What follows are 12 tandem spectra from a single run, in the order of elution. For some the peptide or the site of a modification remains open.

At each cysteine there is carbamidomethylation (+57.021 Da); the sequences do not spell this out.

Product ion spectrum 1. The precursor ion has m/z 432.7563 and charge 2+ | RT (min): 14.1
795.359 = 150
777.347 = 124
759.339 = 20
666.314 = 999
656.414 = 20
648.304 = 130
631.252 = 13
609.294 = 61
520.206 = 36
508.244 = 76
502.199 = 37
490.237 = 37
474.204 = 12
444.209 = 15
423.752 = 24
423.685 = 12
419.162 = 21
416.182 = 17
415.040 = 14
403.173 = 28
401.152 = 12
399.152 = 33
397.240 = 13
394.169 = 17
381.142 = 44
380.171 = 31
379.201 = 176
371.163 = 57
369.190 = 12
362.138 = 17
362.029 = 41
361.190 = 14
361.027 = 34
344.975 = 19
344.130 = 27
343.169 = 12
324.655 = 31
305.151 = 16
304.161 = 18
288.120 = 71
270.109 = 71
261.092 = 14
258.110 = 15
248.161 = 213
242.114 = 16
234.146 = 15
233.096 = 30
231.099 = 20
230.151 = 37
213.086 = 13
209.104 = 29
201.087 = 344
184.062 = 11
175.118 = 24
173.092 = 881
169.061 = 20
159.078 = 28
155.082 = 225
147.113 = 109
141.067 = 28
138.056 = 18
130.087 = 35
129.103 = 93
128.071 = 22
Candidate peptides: no peptide assigned
Part of the spectrum fits: AEGTEMTK [z=2] - 147.113 is y1 | 201.087 is b2 | 248.161 is y2 | 258.110 is b3 | 379.201 is y3 | 508.244 is y4 | 609.294 is y5 | 666.314 is y6 | 795.359 is y7

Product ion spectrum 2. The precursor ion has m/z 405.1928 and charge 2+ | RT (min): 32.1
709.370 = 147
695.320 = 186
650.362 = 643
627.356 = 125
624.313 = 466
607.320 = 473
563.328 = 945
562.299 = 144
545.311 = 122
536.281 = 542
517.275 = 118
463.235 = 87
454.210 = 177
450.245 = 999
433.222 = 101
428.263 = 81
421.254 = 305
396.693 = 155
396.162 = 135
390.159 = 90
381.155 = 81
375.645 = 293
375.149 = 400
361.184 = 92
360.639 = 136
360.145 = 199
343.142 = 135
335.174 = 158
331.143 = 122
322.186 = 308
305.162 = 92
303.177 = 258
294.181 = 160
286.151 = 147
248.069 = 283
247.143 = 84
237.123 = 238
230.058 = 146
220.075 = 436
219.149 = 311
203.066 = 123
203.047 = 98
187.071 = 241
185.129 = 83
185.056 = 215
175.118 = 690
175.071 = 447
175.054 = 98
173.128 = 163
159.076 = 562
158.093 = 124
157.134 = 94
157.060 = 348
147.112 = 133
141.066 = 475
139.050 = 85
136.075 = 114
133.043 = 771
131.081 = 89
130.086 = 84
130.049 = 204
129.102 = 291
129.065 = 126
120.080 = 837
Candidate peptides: {"DSADVFR": "85%"}
Matched intensity: 25%
Cleavages seen: 5 of 6
Residues the ladder does not order: D1-S2
Ions assigned: 120.080 is Imm-F | 175.118 is y1 | 536.281 is y4 | 607.320 is y5 | 175.071 is a2 | 322.186 is y2 | 421.254 is y3 | 185.056 is b2-H2O | 158.093 is y1-NH3 | 203.066 is b2 | 305.162 is y2-NH3
Likely co-fragmented peptide: VFVQMGK [z=2] - 147.112 is y1 | 247.143 is b2 | 335.174 is y3 | 463.235 is y4 | 562.299 is y5 | 709.370 is y6

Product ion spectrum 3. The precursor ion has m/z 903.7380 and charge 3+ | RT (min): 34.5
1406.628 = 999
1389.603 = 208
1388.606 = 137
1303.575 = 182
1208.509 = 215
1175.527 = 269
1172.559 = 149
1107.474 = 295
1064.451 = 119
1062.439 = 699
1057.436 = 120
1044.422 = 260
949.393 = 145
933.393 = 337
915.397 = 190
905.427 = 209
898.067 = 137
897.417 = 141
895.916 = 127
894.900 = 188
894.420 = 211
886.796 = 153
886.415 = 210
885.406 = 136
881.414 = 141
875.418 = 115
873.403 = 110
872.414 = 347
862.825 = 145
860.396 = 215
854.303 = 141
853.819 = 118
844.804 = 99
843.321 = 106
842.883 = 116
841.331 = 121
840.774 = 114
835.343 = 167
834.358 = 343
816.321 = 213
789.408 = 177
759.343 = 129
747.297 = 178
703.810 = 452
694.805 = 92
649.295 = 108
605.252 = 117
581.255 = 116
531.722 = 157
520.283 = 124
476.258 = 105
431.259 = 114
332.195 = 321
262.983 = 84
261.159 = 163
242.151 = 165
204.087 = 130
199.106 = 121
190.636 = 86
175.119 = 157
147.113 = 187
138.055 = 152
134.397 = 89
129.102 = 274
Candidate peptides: no peptide assigned

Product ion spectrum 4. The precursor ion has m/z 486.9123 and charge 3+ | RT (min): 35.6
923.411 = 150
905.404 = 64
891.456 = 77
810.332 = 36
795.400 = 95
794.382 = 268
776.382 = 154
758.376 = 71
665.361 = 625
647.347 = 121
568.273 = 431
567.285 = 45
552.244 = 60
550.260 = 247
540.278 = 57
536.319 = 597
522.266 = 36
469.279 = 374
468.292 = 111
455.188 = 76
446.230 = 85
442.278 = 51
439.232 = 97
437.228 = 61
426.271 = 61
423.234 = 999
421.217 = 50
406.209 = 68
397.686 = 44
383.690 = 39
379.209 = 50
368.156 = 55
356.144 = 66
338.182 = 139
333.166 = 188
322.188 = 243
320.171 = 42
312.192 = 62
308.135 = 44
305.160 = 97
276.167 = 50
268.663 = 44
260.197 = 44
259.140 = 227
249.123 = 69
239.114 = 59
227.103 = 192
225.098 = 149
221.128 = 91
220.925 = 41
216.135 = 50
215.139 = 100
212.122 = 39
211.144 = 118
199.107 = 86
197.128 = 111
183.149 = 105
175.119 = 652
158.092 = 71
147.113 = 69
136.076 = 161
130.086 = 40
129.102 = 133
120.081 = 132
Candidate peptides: unidentified
Part of the spectrum fits: ISHTQPEEITFR [z=3] - 175.119 is y1 | 322.188 is y2 | 338.182 is b3 | 423.234 is y3 | 439.232 is b4 | 536.319 is y4 | 567.285 is b5 | 665.361 is y5 | 891.456 is y7

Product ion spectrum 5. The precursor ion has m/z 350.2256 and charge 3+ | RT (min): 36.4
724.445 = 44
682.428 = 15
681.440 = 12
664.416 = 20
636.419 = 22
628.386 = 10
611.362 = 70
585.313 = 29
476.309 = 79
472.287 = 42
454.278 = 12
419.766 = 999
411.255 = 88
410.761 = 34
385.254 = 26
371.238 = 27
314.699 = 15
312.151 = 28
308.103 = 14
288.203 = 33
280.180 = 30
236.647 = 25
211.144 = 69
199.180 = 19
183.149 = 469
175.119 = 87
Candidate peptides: {"LPLRPPSLR": "65%"}
Ions assigned: 419.766 is y7^2 | 183.149 is a2 | 411.255 is y7-NH3^2 | 175.119 is y1 | 211.144 is b2 | 472.287 is y4 | 410.761 is y7-H2O^2 | 288.203 is y2 | 280.180 is y7^3 | 236.647 is y4^2 | 454.278 is y4-H2O

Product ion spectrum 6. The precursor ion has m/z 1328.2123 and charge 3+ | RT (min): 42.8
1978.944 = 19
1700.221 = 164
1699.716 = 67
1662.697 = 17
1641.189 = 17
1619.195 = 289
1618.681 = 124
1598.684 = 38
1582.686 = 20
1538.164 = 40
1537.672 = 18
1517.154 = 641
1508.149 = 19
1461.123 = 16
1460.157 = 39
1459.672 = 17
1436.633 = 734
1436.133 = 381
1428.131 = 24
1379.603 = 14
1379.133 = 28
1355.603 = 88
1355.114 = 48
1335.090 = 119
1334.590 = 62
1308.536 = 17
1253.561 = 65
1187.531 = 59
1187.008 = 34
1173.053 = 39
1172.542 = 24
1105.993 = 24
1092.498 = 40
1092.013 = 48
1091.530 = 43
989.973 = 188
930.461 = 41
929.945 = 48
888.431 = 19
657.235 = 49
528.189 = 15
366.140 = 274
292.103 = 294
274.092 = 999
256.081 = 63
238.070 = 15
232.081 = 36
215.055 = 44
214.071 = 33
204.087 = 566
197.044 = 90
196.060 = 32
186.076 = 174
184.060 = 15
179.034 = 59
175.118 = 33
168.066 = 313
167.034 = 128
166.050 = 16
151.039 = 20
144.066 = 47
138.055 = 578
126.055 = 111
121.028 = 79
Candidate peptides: no confident match

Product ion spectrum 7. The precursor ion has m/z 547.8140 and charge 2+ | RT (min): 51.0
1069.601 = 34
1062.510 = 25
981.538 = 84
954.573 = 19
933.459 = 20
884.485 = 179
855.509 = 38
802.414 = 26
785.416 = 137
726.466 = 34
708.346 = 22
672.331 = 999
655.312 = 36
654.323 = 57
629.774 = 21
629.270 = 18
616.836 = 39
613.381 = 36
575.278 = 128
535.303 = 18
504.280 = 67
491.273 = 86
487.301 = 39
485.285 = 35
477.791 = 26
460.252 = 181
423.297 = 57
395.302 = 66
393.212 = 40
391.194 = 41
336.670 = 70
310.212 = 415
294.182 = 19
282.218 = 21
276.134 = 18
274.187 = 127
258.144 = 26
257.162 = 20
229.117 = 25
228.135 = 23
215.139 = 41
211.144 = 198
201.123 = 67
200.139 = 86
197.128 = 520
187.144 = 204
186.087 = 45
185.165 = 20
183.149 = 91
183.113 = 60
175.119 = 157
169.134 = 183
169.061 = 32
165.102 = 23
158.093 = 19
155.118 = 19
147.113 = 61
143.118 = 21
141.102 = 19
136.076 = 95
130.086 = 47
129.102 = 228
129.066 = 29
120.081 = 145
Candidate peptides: {"LPVSSPIPER": "45%"}
Ions assigned: 310.212 is b3 | 211.144 is b2 | 884.485 is y8 | 175.119 is y1 | 785.416 is y7 | 183.149 is a2 | 491.273 is y9^2 | 981.538 is y9 | 393.212 is y7^2 | 282.218 is a3 | 158.093 is y1-NH3

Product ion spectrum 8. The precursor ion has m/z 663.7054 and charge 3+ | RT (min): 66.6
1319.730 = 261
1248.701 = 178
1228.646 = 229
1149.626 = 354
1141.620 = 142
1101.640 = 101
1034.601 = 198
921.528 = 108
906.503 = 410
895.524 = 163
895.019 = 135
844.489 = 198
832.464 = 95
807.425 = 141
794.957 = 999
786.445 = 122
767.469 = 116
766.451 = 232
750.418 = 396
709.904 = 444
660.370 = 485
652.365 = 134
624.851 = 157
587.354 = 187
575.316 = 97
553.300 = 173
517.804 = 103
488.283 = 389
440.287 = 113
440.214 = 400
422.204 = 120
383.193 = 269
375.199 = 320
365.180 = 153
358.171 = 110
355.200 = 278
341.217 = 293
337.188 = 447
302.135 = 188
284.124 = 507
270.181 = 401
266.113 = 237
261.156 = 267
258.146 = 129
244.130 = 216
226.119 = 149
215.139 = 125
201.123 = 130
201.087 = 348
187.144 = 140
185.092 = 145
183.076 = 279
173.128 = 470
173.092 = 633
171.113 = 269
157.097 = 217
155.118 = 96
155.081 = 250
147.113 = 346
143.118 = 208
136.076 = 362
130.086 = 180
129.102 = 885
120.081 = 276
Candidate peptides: no peptide assigned

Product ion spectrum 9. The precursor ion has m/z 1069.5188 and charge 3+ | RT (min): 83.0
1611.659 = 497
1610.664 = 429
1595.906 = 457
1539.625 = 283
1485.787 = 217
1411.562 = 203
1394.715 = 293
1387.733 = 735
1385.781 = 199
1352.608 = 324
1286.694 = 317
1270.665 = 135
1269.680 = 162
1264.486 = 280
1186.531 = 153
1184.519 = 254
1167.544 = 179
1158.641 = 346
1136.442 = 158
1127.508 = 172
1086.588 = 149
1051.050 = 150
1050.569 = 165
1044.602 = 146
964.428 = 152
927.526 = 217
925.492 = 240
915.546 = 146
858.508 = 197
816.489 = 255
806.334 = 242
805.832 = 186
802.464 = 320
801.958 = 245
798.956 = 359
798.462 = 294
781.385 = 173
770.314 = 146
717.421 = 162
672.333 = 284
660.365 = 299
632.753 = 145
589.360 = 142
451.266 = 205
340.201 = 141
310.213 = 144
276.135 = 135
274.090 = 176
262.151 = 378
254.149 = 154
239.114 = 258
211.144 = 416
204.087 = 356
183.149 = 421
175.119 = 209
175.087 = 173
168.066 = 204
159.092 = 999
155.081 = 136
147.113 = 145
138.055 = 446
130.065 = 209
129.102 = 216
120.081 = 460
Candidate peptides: no peptide assigned

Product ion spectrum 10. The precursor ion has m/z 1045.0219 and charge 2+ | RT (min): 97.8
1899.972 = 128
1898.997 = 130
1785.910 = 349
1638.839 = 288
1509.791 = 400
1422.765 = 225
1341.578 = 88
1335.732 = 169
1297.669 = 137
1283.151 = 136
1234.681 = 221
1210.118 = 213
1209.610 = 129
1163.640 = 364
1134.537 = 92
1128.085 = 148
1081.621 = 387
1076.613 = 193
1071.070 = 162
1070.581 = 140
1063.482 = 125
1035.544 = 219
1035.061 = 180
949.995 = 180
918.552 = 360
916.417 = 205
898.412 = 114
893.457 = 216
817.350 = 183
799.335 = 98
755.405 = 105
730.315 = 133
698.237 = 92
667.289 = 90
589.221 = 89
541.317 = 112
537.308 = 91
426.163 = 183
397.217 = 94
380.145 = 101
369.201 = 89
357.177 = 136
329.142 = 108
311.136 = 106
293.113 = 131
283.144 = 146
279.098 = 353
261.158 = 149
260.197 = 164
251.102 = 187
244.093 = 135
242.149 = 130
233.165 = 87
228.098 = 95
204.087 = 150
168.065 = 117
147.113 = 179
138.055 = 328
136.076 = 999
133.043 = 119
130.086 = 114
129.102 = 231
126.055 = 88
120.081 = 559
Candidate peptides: not identified

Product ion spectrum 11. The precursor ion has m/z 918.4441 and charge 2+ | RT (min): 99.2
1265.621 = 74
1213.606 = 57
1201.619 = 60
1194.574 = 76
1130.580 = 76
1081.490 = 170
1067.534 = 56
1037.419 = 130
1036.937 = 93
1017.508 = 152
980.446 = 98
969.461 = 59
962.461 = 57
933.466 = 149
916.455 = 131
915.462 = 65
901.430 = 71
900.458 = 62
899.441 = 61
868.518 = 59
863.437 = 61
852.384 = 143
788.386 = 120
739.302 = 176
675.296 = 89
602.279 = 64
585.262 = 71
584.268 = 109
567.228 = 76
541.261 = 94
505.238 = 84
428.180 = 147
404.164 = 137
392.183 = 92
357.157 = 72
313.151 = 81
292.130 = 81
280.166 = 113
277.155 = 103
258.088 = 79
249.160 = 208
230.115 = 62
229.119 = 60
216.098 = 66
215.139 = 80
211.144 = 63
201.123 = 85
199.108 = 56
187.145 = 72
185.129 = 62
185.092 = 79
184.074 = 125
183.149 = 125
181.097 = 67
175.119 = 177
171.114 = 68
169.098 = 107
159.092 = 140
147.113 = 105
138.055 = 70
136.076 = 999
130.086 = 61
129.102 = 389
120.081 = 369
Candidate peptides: unknown

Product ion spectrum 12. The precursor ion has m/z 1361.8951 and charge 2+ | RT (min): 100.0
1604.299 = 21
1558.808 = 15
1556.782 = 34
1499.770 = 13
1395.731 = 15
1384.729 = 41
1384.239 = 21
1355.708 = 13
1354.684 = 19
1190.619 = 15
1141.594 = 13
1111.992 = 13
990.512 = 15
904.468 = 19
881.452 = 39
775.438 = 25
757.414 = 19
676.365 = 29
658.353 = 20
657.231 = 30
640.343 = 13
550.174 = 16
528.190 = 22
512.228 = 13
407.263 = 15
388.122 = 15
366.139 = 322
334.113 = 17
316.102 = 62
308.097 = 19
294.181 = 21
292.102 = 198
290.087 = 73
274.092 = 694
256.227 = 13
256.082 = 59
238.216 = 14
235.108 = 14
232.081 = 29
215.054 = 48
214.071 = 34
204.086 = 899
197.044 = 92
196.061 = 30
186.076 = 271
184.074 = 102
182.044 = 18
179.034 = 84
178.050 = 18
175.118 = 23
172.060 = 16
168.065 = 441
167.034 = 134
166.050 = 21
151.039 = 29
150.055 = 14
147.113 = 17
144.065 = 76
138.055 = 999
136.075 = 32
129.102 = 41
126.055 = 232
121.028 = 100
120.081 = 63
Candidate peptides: no reliable match

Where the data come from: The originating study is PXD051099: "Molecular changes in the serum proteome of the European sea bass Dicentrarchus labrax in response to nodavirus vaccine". The sample is from Dicentrarchus labrax. Sample conditions: material: blood serum. Enzymatic digestion was performed using trypsin. Instrument for these spectra: Orbitrap Exploris 480.